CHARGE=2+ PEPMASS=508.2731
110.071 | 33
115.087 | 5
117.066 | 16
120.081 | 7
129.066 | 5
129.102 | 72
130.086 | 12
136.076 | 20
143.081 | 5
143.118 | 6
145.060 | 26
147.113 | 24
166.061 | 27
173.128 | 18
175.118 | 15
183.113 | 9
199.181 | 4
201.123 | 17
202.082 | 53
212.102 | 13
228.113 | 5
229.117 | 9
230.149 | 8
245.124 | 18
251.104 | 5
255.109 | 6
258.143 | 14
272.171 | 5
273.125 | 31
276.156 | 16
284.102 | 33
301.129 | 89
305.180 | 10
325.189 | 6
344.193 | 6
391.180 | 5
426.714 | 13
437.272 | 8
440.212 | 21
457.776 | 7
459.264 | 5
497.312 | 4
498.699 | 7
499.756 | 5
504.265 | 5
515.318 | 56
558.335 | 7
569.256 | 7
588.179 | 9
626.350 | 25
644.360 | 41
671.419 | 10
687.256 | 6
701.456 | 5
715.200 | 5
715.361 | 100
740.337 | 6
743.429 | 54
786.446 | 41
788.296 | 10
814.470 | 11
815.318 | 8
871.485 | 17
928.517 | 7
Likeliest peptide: SGGAVEPLGTK 0.99
Formula: C43H74N12O16
Calculated mass: 1014.5346 Da
Precursor mass error: -2.9 ppm
Matched intensity: 39%
Bond coverage: 8 of 10
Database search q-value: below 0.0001
Residues the ladder does not order: P7-L8, G9-T10
Assigned peaks: a2 at 117.066; y1-18 at 129.102; y1-17 at 130.086; b2 at 145.060; y1 at 147.113; b3 at 202.082; y2-18 at 230.149; b4-18 at 255.109; y3 at 305.180; y5-18 at 497.312; p-17^2+ at 499.756; y5 at 515.318; y6-18 at 626.350; y6 at 644.360; y7 at 743.429; y8 at 814.470; y9 at 871.485; y10 at 928.517
Likely interfering peptide: TKDIVNGLR, charge 2, m/z 508.29; its peaks: y1 at 175.118; y4 at 459.264; y5 at 558.335; y6 at 671.419; y7 at 786.446

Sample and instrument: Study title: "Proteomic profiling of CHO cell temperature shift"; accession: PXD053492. This sample is of Cricetulus griseus origin. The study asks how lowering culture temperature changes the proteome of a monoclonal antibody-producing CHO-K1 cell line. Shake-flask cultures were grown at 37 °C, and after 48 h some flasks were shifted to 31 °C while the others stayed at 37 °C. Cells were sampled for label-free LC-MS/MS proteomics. Sample conditions: strain: CHO-K1 (monoclonal antibody producing); material: cells; medium: SFM-II; treatment: 37 °C (no shift). The proteins underwent trypsin digestion. Measured on Orbitrap Eclipse (HCD).